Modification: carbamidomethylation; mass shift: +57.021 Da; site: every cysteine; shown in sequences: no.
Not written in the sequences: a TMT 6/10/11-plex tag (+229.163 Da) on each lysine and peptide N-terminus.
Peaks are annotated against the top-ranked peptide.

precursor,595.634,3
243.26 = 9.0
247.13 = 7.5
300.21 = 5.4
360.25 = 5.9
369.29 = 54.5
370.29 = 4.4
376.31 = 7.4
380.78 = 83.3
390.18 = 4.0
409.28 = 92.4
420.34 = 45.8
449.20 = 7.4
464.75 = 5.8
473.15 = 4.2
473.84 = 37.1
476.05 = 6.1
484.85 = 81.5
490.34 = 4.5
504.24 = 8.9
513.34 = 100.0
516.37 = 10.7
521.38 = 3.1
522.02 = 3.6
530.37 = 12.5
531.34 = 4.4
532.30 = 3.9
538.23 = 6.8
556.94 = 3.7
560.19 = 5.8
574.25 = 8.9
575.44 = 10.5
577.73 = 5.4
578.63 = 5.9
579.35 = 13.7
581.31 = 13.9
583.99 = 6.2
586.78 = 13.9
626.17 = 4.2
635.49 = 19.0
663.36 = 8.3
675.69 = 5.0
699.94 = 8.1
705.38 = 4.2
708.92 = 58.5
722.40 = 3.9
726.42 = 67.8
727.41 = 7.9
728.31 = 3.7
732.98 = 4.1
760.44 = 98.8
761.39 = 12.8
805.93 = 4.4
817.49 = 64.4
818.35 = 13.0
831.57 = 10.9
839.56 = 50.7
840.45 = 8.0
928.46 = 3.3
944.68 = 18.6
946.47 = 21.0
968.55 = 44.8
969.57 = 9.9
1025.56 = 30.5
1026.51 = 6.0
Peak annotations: y3 369.29, y4 516.37, y5 663.36, y6 760.44, y6²⁺ 380.78, y7 817.49, y7²⁺ 409.28, y8 946.47, y8²⁺ 473.84, y9²⁺ 530.37, b3 579.35, b4 726.42, b5 839.56, b6 968.55, b6²⁺ 484.85, b7 1025.56, b7²⁺ 513.34, b9²⁺ 635.49, b10²⁺ 708.92, b12²⁺ 805.93, y8-H2O 928.46, b7-H2O²⁺ 504.24, b10-H2O²⁺ 699.94, y3 isotope 370.29, b4 isotope 727.41, y6 isotope 761.39, y7 isotope 818.35, b5 isotope 840.45, b6 isotope 969.57, b7 isotope 1026.51
Best candidate: SDFFLEGPFM[Oxidation]PPR [0.99]
PTMs: oxidation on M10 | Chemical formula: C81[13C]4H122N17[15N]O22S | Theoretical neutral mass: 1783.8806 Da | Backbone bonds with an ion: 9 of 12 | Protein's organism: Homo sapiens | Observed mass: 1783.880 Da

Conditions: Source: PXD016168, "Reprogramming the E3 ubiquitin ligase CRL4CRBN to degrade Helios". Sample source (organism): Homo sapiens. Sample details: run type: fraction series; strain: Jurkat; material: cells; health: T-cell acute lymphoblastic leukemia cell line; time: 4 hours; tmt channels: vehicle (DMSO) x3, ALV1 1 µM, ALV2 1 µM; fraction: 23. Proteins were proteolysed with trypsin. The mass spectrometer used was Orbitrap Fusion Lumos, with CID as the fragmentation method. Low-resolution MS/MS; allow 0.5 m/z on fragment masses.